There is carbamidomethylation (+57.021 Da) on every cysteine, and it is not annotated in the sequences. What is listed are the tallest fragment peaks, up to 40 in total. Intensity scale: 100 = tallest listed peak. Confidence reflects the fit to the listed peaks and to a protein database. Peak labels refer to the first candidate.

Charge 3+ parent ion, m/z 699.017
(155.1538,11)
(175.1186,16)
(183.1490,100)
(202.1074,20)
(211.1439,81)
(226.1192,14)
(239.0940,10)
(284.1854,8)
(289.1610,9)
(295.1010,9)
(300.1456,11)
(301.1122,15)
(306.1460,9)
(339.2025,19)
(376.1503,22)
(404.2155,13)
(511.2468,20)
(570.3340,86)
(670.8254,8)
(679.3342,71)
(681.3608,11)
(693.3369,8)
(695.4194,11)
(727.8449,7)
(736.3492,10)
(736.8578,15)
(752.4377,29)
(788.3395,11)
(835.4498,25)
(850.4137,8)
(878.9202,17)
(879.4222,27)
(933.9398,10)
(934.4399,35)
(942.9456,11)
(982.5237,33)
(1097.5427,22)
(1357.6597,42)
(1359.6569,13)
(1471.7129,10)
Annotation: {"y1 +R": 175.1186, "y2 +N": 289.1610, "y5 +PLA": 570.3340, "y7 +HQ": 835.4498, "y8 +F": 982.5237, "y9 +D": 1097.5427, "y11 +PY": 1357.6597, "y11^2": 679.3342, "y12 +N": 1471.7129, "y12^2": 736.3492, "y14^2 +DL": 850.4137, "y15^2 +G": 878.9202, "y16^2 +Q": 942.9456, "b2 +[+26.0157]-IA": 211.1439, "b3 +Q": 339.2025, "b5 +GD": 511.2468, "y6-17": 681.3608, "y11-17^2": 670.8254, "y12-17^2": 727.8449, "y16-18^2": 933.9398, "y16-17^2": 934.4399, "a2": 183.1490, "prec-17^3": 693.3369, "internal-QP": 226.1192, "internal-QGD": 301.1122, "internal-PYD": 376.1503, "y15^2 iso1": 879.4222}
Suggested sequence: [+26.0157]-IAQGDLNPYDFHQPLANR 0.85; else none of these 0.15
Modifications: an acetaldehyde adduct on the N-terminus | Theoretical neutral mass: 2094.0283 Da | Bonds covered: 12 of 17 | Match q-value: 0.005 | Protein match: Exodeoxyribonuclease 1 (EXO1, P39875) | Organism: Saccharomyces cerevisiae | Stretches of unproven order: I1-A2, P8-Y9, H12-Q13, P14-A16

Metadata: Sample species: Saccharomyces cerevisiae. Experimental condition: strain: VBD2070; material: meiotic cells; genotype: ndt80 deletion, Exo1-TAP, inducible CDC5; treatment: CDC5 induction; time: 8 h 15 min in meiosis (1 h 15 min after CDC5 induction); medium: sporulation medium; extract: Exo1-TAP pull-down, excised gel band. Digestion enzyme: trypsin. How were the spectra acquired? On Q Exactive HF-X, using HCD.